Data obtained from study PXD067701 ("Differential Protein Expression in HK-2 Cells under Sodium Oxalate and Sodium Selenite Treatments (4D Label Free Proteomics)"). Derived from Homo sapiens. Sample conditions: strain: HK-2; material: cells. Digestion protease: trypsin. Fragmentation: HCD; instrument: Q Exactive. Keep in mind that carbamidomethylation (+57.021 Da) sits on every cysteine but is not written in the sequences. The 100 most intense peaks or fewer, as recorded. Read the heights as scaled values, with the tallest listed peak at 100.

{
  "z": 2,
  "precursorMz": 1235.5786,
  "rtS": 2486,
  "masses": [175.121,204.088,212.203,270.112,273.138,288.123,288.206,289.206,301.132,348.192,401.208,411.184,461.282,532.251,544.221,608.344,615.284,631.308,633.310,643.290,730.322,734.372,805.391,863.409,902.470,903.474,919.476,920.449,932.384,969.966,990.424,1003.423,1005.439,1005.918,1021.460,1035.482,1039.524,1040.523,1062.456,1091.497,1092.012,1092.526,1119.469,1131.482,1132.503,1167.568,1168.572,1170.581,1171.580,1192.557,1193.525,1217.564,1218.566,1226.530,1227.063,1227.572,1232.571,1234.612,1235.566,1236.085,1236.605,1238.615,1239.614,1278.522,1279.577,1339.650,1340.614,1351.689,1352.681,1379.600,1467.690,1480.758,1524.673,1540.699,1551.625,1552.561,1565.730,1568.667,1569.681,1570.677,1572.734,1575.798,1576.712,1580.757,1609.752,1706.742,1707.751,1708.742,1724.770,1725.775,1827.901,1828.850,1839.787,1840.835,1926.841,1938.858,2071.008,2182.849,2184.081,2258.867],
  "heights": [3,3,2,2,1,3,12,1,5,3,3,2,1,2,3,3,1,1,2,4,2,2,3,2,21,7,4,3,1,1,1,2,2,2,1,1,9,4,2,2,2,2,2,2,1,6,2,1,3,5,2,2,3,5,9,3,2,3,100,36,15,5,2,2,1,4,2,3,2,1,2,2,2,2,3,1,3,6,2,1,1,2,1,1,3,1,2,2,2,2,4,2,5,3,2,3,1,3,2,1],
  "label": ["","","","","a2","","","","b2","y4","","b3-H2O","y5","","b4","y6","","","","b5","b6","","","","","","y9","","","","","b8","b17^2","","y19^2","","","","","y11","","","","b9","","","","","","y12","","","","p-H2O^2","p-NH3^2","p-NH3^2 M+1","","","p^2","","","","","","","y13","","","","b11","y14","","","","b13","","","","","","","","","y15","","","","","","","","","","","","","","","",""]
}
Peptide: HYQDVSCLQFTGDSSHFISGGK (prob. 99%)
Modified residues: only the fixed ones
Molecular formula: C107H156N30O36S
Monoisotopic mass: 2469.1019 Da
Mass error: +16.5 ppm
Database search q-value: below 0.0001
Source protein: WD repeat-containing protein 18 (WDR18, Q9BV38)
Organism: Homo sapiens
Order not shown by the fragments: H1-Y2, G12-D13, S14-H16, S19-K22